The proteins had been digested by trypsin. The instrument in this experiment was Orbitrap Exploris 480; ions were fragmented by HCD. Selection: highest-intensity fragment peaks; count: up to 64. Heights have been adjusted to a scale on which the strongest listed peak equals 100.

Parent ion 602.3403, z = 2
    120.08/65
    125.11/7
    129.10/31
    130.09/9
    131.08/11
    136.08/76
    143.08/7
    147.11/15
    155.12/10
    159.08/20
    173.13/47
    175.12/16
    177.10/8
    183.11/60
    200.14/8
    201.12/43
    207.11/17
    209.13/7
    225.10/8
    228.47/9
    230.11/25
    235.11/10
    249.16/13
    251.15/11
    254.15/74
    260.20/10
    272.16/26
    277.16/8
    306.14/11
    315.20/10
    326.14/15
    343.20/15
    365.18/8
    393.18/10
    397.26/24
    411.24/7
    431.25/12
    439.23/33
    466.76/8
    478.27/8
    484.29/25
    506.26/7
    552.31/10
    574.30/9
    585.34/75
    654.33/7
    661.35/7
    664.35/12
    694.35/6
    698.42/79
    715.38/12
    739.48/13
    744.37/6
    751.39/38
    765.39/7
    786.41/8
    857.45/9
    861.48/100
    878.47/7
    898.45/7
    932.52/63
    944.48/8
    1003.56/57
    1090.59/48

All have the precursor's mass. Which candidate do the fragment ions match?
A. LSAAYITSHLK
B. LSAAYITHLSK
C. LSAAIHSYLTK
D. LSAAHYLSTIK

Candidate A: LSAAYITSHLK. b and y ions matched: 17 for A, 15 for B, 10 for C and 12 for D.

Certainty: 99%
Peak annotations: 147.11 is y1 +K, 260.20 is y2 +L, 397.26 is y3 +H, 484.29 is y4 +S, 585.34 is y5 +T, 698.42 is y6 +I, 861.48 is y7 +Y, 431.25 is y7(2+), 932.52 is y8 +A, 466.76 is y8(2+), 1003.56 is y9 +A, 1090.59 is y10 +S, 201.12 is b2 +LS, 272.16 is b3 +A, 343.20 is b4 +A, 506.26 is b5 +Y, 944.48 is b9, 129.10 is y1-H2O, 130.09 is y1-NH3, 183.11 is b2-H2O, 254.15 is b3-H2O, 173.13 is a2, 315.20 is a4, 478.27 is a5, 131.08 is SA-CO internal, 143.08 is AA internal, 159.08 is SA internal, 207.11 is AY-CO internal, 225.10 is SH internal, 230.11 is SAA internal, 235.11 is AY internal, 249.16 is YI-CO internal, 251.15 is HL internal, 277.16 is YI internal, 306.14 is AAY internal, 326.14 is TSH internal, 393.18 is SAAY internal, 136.08 is imm. Y